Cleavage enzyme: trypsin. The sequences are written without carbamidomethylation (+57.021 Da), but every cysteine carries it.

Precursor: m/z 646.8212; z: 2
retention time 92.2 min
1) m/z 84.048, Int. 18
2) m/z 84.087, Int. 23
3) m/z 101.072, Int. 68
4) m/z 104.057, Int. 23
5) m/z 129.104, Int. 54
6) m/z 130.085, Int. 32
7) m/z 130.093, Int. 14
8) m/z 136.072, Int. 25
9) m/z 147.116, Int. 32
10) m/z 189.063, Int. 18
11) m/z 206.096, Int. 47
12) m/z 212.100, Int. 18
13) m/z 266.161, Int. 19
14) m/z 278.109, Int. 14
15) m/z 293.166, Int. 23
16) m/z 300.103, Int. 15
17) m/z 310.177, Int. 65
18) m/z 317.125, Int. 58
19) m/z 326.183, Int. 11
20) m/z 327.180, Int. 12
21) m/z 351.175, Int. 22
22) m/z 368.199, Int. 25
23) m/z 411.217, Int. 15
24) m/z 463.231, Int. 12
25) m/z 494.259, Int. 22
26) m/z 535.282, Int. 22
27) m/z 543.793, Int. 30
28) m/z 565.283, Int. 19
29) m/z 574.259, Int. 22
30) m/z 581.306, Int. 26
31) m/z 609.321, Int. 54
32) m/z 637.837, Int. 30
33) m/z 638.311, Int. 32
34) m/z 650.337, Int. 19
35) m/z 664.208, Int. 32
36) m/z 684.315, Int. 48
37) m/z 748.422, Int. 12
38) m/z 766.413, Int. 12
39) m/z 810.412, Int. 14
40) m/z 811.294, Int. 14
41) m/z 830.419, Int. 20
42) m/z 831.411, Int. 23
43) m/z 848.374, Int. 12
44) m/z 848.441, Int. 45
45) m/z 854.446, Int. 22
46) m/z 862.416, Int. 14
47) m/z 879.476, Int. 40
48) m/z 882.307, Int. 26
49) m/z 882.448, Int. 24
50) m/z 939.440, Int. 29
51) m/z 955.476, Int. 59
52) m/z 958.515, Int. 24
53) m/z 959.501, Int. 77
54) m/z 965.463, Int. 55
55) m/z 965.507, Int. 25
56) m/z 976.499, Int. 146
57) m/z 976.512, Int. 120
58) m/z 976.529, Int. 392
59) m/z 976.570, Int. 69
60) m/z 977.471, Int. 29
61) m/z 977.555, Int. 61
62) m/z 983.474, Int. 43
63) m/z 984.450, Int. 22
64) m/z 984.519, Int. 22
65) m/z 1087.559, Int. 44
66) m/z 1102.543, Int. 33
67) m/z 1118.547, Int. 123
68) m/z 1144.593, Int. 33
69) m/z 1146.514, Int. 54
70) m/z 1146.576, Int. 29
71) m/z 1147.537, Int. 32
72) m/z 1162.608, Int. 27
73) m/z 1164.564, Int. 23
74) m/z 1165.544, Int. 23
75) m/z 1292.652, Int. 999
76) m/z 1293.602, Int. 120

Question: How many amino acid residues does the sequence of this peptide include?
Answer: 11 residues long.

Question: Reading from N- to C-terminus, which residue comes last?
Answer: It is lysine (K).

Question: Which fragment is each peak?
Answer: y2 at 310.18, y3 at 411.22, y5 at 609.32, y7 at 879.48, y8 at 976.53, y10(2+) at 581.31, b3 at 317.13, b6 at 684.32, b9 at 983.47, b10 at 1146.51, y1-17 at 130.09, y4-18 at 494.26, y8-18 at 958.52, y8-17 at 959.50, y9-17 at 1087.56, y9-18(2+) at 543.79, y10-17 at 1144.59, b3-17 at 300.10, b9-18 at 965.46, a9 at 955.48, parent-17(2+) at 638.31, imm Q at 101.07

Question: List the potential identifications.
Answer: MGQPNRPTTYK - confident

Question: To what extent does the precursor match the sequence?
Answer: Theory gives m/z 646.8244; the error is then -5.0 ppm.

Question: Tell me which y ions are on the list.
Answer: y2, y3, y5, y7, y8 and y10.

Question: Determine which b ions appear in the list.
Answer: b3, b6, b9 and b10.

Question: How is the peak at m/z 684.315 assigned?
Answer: It is b6 at m/z 684.315: the first 6 residues (MGQPNR), charge 1+.